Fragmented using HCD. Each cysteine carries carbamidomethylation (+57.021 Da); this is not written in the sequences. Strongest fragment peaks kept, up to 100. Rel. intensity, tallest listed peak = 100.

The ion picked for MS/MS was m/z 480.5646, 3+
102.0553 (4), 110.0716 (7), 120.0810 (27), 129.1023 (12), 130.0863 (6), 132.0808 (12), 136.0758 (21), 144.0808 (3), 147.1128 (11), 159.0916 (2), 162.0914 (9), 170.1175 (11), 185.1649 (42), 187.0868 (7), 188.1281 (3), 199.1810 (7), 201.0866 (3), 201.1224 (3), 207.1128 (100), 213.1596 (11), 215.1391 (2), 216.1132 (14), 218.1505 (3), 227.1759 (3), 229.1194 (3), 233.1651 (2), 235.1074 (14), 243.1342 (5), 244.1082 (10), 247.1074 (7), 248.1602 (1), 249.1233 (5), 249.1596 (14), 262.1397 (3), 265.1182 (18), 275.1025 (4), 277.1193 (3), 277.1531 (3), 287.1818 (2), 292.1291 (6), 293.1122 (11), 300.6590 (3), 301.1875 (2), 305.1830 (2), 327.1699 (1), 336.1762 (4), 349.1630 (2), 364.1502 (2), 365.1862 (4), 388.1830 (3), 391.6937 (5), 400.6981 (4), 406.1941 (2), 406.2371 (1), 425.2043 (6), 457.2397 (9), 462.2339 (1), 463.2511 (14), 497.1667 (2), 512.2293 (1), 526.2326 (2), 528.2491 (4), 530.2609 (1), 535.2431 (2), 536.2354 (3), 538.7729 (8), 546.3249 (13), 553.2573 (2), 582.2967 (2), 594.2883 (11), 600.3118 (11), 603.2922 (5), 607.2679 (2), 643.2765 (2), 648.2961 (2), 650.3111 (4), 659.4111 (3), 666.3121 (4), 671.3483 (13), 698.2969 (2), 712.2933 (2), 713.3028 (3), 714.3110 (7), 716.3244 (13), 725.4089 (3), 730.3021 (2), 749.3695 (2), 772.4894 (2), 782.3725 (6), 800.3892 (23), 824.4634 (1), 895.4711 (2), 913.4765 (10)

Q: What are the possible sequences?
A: SFEYIEAHGTGTK - very strong

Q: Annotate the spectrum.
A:
102.0553,imm. E
110.0716,imm. H
120.0810,imm. F
129.1023,y1-H2O
130.0863,y1-NH3
136.0758,imm. Y
147.1128,y1
201.0866,internal EA
207.1128,a2
215.1391,internal IE-CO
235.1074,b2
243.1342,internal IE
248.1602,y2
249.1233,internal FE-CO
249.1596,internal YI-CO
265.1182,internal EY-CO
275.1025,internal EY-H2O
277.1193,internal FE
277.1531,internal YI
293.1122,internal EY
300.6590,y6++
305.1830,y3
327.1699,y7-H2O++
336.1762,y7++
364.1502,b3
391.6937,y8-H2O++
400.6981,y8++
406.1941,internal EYI
457.2397,y9++
463.2511,y5
530.2609,y10-NH3++
535.2431,internal EYIE
538.7729,y10++
582.2967,y6-H2O
594.2883,y11-H2O++
600.3118,y6
603.2922,y11++
671.3483,y7
782.3725,y8-H2O
800.3892,y8
895.4711,y9-H2O
913.4765,y9

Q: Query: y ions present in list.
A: y1, y2, y3, y5, y6, y7, y8, y9, y10 and y11.

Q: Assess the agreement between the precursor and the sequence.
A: Theoretical m/z = 480.5649, thus error = -0.6 ppm.